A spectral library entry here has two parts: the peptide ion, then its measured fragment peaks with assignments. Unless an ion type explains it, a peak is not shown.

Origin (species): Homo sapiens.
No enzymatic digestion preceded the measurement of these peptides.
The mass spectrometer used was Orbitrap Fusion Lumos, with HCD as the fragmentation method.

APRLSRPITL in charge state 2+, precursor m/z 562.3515
mass_to_charge: 233.150; h: 278; annotation: y2+
mass_to_charge: 341.211; h: 231; annotation: b6++
mass_to_charge: 381.224; h: 259; annotation: b7-NH3++
mass_to_charge: 478.307; h: 193; annotation: y8++
mass_to_charge: 488.293; h: 233; annotation: b9-NH3++
mass_to_charge: 496.807; h: 238; annotation: b9++
mass_to_charge: 518.319; h: 545; annotation: y9-NH3++
mass_to_charge: 553.346; h: 626; annotation: precursor-H2O++
mass_to_charge: 553.841; h: 1000; annotation: precursor-NH3++
mass_to_charge: 664.390; h: 430; annotation: b6-NH3+
mass_to_charge: 686.419; h: 218; annotation: y6+
mass_to_charge: 799.505; h: 475; annotation: y7+
mass_to_charge: 874.527; h: 506; annotation: b8-NH3+
Posterior probability: 99%

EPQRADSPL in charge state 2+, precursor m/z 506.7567
mass_to_charge: 132.102; h: 25; annotation: y1+
mass_to_charge: 157.097; h: 28; annotation: internal SP-CO
mass_to_charge: 185.092; h: 33; annotation: internal SP
mass_to_charge: 209.092; h: 22; annotation: b2-H2O+
mass_to_charge: 229.155; h: 750; annotation: y2+
mass_to_charge: 247.129; h: 26; annotation: b4-H2O++
mass_to_charge: 316.186; h: 79; annotation: y3+
mass_to_charge: 337.151; h: 93; annotation: b3-H2O+
mass_to_charge: 340.162; h: 32; annotation: b6-H2O++
mass_to_charge: 343.173; h: 19; annotation: internal RAD
mass_to_charge: 383.678; h: 35; annotation: b7-H2O++
mass_to_charge: 430.205; h: 21; annotation: internal RADS
mass_to_charge: 442.234; h: 34; annotation: y8++
mass_to_charge: 493.252; h: 72; annotation: b4-H2O+
mass_to_charge: 564.289; h: 61; annotation: b5-H2O+
mass_to_charge: 655.317; h: 22; annotation: internal PQRADS
mass_to_charge: 658.353; h: 37; annotation: y6+
mass_to_charge: 679.316; h: 476; annotation: b6-H2O+
mass_to_charge: 697.326; h: 59; annotation: b6+
mass_to_charge: 766.348; h: 1000; annotation: b7-H2O+
mass_to_charge: 784.359; h: 139; annotation: b7+
mass_to_charge: 786.414; h: 30; annotation: y7+
Posterior probability: 99%

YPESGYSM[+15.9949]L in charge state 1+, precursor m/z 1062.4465
mass_to_charge: 136.076; h: 398; annotation: imm(Y)
mass_to_charge: 199.107; h: 110; annotation: internal PE-CO
mass_to_charge: 215.139; h: 118; annotation: y2-CH4SO+
mass_to_charge: 227.103; h: 490; annotation: internal PE
mass_to_charge: 233.128; h: 352; annotation: a2+
mass_to_charge: 235.074; h: 201; annotation: internal SM[+15.9949]
mass_to_charge: 261.124; h: 472; annotation: b2+
mass_to_charge: 279.137; h: 331; annotation: y2+
mass_to_charge: 296.124; h: 113; annotation: internal PES-H2O
mass_to_charge: 302.171; h: 141; annotation: y3-CH4SO+
mass_to_charge: 308.124; h: 201; annotation: internal SGY
mass_to_charge: 314.135; h: 359; annotation: internal PES
mass_to_charge: 366.169; h: 282; annotation: y3+
mass_to_charge: 371.155; h: 225; annotation: internal PESG
mass_to_charge: 390.166; h: 291; annotation: b3+
mass_to_charge: 395.156; h: 123; annotation: internal SGYS
mass_to_charge: 477.198; h: 206; annotation: b4+
mass_to_charge: 506.225; h: 696; annotation: a5+
mass_to_charge: 516.209; h: 186; annotation: b5-H2O+
mass_to_charge: 534.220; h: 612; annotation: b5+
mass_to_charge: 609.289; h: 122; annotation: y6-CH4SO+
mass_to_charge: 621.253; h: 146; annotation: internal PESGYS
mass_to_charge: 669.288; h: 1000; annotation: a6+
mass_to_charge: 679.273; h: 156; annotation: b6-H2O+
mass_to_charge: 697.282; h: 328; annotation: b6+
mass_to_charge: 766.306; h: 206; annotation: b7-H2O+
mass_to_charge: 784.314; h: 183; annotation: b7+
mass_to_charge: 835.384; h: 294; annotation: y8-CH4SO+
mass_to_charge: 867.352; h: 135; annotation: b8-CH4SO+
mass_to_charge: 899.381; h: 431; annotation: y8+
mass_to_charge: 998.446; h: 711; annotation: precursor-CH4SO+
mass_to_charge: 1044.439; h: 108; annotation: precursor-H2O+
Posterior probability: 99%

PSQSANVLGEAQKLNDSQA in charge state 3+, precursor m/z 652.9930
mass_to_charge: 187.071; h: 152; annotation: internal GE
mass_to_charge: 200.103; h: 237; annotation: y2-H2O+
mass_to_charge: 201.087; h: 236; annotation: y2-NH3+
mass_to_charge: 216.098; h: 101; annotation: internal SQ
mass_to_charge: 218.114; h: 113; annotation: y2+
mass_to_charge: 258.109; h: 82; annotation: internal GEA
mass_to_charge: 288.119; h: 98; annotation: y3-NH3+
mass_to_charge: 295.140; h: 107; annotation: b3-H2O+
mass_to_charge: 313.150; h: 106; annotation: b3+
mass_to_charge: 453.208; h: 103; annotation: b5-H2O+
mass_to_charge: 471.221; h: 100; annotation: b5+
mass_to_charge: 568.238; h: 203; annotation: b6-NH3+
mass_to_charge: 585.263; h: 682; annotation: b6+
mass_to_charge: 656.337; h: 91; annotation: a7+
mass_to_charge: 666.322; h: 78; annotation: b7-H2O+
mass_to_charge: 667.307; h: 205; annotation: b7-NH3+
mass_to_charge: 684.331; h: 1000; annotation: b7+
mass_to_charge: 775.395; h: 80; annotation: y7+
mass_to_charge: 797.413; h: 124; annotation: b8+
mass_to_charge: 826.919; h: 135; annotation: b16++
mass_to_charge: 854.437; h: 96; annotation: b9+
mass_to_charge: 886.433; h: 114; annotation: y8-NH3+
mass_to_charge: 903.455; h: 114; annotation: y8+
mass_to_charge: 983.478; h: 74; annotation: b10+
mass_to_charge: 1143.535; h: 124; annotation: y11-NH3+
mass_to_charge: 1160.554; h: 207; annotation: y11+
Posterior probability: 99%